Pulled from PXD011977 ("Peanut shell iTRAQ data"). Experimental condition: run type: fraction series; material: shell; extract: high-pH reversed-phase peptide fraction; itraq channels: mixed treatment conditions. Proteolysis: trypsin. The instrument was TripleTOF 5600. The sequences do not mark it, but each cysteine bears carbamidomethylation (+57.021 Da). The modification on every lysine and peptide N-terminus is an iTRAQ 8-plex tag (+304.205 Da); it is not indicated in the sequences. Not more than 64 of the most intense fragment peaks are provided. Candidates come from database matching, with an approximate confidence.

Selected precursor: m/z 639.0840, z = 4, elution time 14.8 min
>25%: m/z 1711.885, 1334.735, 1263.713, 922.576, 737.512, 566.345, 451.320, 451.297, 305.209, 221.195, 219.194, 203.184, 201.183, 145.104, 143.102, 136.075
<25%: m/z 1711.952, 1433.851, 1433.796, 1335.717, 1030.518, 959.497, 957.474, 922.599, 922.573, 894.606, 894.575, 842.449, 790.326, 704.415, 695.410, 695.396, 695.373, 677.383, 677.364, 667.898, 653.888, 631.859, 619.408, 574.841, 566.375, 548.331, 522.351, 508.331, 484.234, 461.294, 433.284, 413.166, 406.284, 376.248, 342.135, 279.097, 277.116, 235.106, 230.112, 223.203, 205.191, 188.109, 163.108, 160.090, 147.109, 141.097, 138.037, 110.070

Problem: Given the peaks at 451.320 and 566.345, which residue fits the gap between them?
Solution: The interval measures 115.025 and matches aspartate (D), residue mass 115.027.

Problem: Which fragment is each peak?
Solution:
| m/z | ion |
|---|---|
| 451.32 | y1+ |
| 566.35 | y2+ |
| 695.40 | y3+ |
| 842.45 | y4+ |
| 957.47 | y5+ |
| 737.51 | b1+ |
| 922.60 | b3+ |
| 574.84 | b5++ |
| 1263.71 | b6+ |
| 1334.74 | b7+ |
| 1433.80 | b8+ |
| 1711.89 | b10+ |
| 548.33 | y2-H2O+ |
| 677.38 | y3-H2O+ |
| 894.61 | a3+ |
| 413.17 | internal PEN[Deamidated]A |
| 136.08 | immonium Y |
| 305.21 | intact tag |

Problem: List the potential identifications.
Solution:
#1 KGQPEN[Deamidated]AVYDFEDK (95%)

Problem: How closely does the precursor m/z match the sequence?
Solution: The expected m/z is 639.0954, making the error -17.9 ppm.

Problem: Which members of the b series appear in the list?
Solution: b1, b3, b5, b6, b7, b8 and b10.

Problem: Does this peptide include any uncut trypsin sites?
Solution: 1 missed: after K1.